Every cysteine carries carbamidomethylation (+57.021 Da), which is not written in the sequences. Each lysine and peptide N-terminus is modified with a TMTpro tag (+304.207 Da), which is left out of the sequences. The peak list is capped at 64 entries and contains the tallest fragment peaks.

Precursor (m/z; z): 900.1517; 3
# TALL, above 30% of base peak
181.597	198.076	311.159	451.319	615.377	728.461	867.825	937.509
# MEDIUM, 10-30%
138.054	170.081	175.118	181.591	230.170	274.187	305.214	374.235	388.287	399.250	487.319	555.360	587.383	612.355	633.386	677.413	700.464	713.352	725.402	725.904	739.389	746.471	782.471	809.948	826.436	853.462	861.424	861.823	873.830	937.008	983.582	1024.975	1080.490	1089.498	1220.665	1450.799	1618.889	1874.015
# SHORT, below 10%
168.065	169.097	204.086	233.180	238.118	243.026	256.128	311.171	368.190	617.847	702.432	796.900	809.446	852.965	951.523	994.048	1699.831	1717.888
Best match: S[Phospho]LQLPASPAPEPSTRPAYK
Probability: 0.99
PTMs: phosphorylation on S1 | Formula: C106[13C]14H195N26[15N]4O37P | Calculated monoisotopic mass: 2697.4388 Da | Mass error: -2.1 ppm | Bonds covered: 8 of 18 | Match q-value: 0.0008 | Protein match: Pleckstrin homology domain-containing family A member 6 (Plekha6, Q7TQG1) | Species: Mus musculus | Order not shown by the fragments: S1-Q3, P5-A6, P8-A9, P10-E11, P12-R15, P16-Y18
Explained peaks: b3-H3PO4 = 615.377; b4-H3PO4 = 728.461; y1 = 451.319; y8(2+) = 612.355; b2-H3PO4 = 487.319; whole tag = 305.214; y15(2+) = 937.008; y12(2+) M+1 = 809.948; y10(2+) M+1 = 725.904; y4 = 782.471; b4 = 826.436; b3 = 713.352; b7-H3PO4 = 983.582; y10(2+) = 725.402; y13(2+) M+1 = 853.462; y12(2+) = 809.446; int PAS = 256.128; b17-H3PO4(2+) = 994.048; y13(2+) = 852.965; int PAS-H2O = 238.118

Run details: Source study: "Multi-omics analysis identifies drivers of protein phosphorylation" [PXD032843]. The sample was sourced from Mus musculus. Digestion was done with trypsin. Ion dissociation was performed by HCD.